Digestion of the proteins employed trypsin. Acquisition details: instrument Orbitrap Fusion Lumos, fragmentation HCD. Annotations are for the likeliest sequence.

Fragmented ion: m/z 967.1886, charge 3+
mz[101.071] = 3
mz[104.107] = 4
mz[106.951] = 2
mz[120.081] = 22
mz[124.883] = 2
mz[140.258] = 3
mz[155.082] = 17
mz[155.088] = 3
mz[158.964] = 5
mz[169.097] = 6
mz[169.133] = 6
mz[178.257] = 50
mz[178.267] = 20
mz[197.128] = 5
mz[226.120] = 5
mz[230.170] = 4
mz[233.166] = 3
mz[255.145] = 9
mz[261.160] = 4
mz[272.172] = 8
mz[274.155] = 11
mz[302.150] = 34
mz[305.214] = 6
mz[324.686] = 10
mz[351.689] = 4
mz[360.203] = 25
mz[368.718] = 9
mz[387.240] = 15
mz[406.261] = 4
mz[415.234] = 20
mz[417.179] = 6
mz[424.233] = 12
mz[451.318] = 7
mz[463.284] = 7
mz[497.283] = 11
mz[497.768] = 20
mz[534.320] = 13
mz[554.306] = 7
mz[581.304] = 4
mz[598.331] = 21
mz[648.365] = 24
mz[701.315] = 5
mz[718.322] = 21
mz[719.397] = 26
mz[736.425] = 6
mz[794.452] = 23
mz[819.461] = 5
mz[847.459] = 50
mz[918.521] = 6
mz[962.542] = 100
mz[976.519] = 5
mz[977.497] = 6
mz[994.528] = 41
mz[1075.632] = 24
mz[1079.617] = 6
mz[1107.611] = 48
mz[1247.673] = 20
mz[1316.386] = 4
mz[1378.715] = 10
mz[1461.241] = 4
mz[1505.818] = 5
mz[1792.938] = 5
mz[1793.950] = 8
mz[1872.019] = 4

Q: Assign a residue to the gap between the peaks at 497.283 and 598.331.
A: The gap is 101.048, which matches threonine (T), residue mass 101.048.

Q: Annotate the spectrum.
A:
272.172: y2
497.283: y4
598.331: y5
794.452: y7
962.542: y9
1075.632: y10
1247.673: y12
1378.715: y13
1792.938: y17
406.261: b1
463.284: b2
534.320: b3
648.365: b4
719.397: b5
847.459: b6
994.528: b7
1107.611: b8
255.145: y2-NH3
581.304: y5-NH3
976.519: b7-H2O
977.497: b7-NH3
819.461: a6
1079.617: a8
155.082: internal PG
169.097: internal PA
169.133: internal PV-CO
197.128: internal PV
226.120: internal PQ
233.166: internal FL-CO
261.160: internal FL
302.150: internal PGF
415.234: internal FLPG
417.179: internal LMGD
101.071: imm. Q
120.081: imm. F
305.214: whole tag
1793.950: y17+i

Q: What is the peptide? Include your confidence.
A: [+304.2071]-TGANAQFLPGFLMGDLPAPVTPQPR 0.99

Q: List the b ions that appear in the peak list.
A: b1, b2, b3, b4, b5, b6, b7 and b8.

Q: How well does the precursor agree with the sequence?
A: Calculated m/z 967.1868 implies an error of +1.8 ppm.

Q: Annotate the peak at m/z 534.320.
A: Identity of m/z 534.320: b3 - the first 3 residues (TGA), charge 1+.

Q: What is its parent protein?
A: Nucleoporin NUP35 (Nup35, Q8R4R6), residues 28 to 52.